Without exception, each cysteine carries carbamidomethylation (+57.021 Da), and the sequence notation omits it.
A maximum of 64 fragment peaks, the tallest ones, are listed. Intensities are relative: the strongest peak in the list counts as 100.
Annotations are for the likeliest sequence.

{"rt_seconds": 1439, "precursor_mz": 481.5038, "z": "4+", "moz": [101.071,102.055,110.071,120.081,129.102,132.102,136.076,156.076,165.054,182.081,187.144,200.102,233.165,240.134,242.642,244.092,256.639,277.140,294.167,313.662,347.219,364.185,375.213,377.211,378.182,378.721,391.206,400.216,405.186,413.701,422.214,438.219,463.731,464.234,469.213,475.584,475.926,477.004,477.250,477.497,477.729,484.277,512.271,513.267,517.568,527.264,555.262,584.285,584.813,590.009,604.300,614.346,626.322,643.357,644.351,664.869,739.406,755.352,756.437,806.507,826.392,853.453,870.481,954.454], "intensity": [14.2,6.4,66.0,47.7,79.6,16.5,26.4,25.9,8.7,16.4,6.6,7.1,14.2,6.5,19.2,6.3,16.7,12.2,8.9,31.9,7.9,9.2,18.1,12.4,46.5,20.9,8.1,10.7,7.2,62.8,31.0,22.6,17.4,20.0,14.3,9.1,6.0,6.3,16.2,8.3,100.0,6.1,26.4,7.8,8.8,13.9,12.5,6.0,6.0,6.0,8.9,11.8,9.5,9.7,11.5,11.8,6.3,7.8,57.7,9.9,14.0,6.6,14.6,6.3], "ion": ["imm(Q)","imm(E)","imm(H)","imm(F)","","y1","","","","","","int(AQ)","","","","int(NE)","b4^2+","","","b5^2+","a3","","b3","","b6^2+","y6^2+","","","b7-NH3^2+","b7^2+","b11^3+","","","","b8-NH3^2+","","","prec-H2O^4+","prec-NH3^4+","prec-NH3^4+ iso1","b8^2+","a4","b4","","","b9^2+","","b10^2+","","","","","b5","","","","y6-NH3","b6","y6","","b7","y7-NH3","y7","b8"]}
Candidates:
1. RAFHNEAQVNPERKNL | very strong
Chemical formula: C82H131N29O25 | Calculated mass: 1921.9871 Da | Mass error: -0.5 ppm | Backbone bonds with an ion: 10 of 15 | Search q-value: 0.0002 | Protein match: T-complex protein 1 subunit alpha (TCP1, P17987) | Residues the ladder does not order: R1-F3, E12-N15

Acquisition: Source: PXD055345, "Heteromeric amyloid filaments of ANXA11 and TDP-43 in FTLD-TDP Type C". Species sampled: Homo sapiens. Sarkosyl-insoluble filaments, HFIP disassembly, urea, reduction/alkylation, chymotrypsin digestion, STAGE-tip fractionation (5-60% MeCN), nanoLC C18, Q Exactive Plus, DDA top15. Digestion of the proteins employed chymotrypsin. Measured on Q Exactive Plus (HCD).